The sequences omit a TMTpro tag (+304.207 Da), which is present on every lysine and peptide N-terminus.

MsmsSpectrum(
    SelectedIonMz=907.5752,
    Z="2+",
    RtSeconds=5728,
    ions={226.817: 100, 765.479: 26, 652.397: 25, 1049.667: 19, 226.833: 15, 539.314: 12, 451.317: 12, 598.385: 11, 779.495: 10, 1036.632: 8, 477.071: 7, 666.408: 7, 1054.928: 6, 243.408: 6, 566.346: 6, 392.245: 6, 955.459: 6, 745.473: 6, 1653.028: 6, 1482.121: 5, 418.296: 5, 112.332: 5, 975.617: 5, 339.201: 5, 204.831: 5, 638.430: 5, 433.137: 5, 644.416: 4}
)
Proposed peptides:
#1 SFLLPIQLFK, high, 99%
Molecular formula: C77[13C]14H146N14[15N]4O19; Theoretical neutral mass: 1813.1363 Da; Error: -0.2 ppm; Matched intensity: 37%; Bond coverage: 7 of 9; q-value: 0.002; Observed mass: 1813.136 Da; Residues the ladder does not order: P5-I6, Q7-L8
Annotated peaks: 451.317 (y1 +K), 598.385 (y2 +F), 1049.667 (y6), 638.430 (y8++ +LL), 392.245 (b1 +S), 539.314 (b2 +F), 652.397 (b3 +L), 765.479 (b4 +L), 975.617 (b6 +PI), 339.201 (internal-PIQ)

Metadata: The proteins underwent trypsin digestion. Instrument = Orbitrap Fusion Lumos.